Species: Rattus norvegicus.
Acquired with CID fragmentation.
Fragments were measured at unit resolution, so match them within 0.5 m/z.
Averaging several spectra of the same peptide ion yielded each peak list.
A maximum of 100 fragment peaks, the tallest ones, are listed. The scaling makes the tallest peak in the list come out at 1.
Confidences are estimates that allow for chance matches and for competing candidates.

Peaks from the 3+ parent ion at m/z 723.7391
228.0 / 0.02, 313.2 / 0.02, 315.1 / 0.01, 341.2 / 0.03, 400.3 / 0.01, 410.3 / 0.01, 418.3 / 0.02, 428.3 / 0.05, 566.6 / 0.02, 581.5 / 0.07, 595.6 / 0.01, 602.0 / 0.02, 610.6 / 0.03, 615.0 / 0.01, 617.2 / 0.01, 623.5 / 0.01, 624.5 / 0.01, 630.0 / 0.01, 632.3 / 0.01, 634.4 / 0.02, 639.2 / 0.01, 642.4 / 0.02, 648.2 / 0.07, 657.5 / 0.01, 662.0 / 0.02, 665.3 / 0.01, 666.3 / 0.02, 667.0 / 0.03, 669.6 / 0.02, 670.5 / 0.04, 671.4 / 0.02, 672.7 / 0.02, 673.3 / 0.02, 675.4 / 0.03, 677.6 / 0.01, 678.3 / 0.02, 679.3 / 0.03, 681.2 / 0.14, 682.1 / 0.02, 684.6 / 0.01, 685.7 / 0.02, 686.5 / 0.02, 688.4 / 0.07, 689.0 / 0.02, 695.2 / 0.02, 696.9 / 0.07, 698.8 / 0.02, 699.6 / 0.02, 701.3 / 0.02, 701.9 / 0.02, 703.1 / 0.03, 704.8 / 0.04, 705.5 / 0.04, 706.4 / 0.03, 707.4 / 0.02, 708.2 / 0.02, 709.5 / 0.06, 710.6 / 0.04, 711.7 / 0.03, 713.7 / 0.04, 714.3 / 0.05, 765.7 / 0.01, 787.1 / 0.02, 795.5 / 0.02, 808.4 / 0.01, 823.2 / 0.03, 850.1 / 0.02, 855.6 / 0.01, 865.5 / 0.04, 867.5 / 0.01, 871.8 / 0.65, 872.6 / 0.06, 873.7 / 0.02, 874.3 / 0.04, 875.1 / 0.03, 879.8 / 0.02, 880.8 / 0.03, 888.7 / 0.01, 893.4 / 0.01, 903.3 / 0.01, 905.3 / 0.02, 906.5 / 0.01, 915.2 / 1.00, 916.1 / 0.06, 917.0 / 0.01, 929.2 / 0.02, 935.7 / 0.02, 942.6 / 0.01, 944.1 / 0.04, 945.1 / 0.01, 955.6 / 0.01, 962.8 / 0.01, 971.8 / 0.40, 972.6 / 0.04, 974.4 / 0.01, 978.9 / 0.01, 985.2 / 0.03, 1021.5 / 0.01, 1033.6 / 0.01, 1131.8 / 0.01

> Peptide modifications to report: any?
No modification to report.

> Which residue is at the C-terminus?
Arginine, R.

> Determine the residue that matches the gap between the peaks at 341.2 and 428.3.
Taking the difference yields 87.1, in agreement with serine (S), residue mass 87.0.

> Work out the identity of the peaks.
709.5 is y6, 602.0 is y11²⁺, 823.2 is y15²⁺, 871.8 is y16²⁺, 915.2 is y17²⁺, 971.8 is y18²⁺, 341.2 is b4, 428.3 is b5, 681.2 is y19³⁺ or b14²⁺

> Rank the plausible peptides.
1. GAVISPAELEAPILVPHTAQR (99%)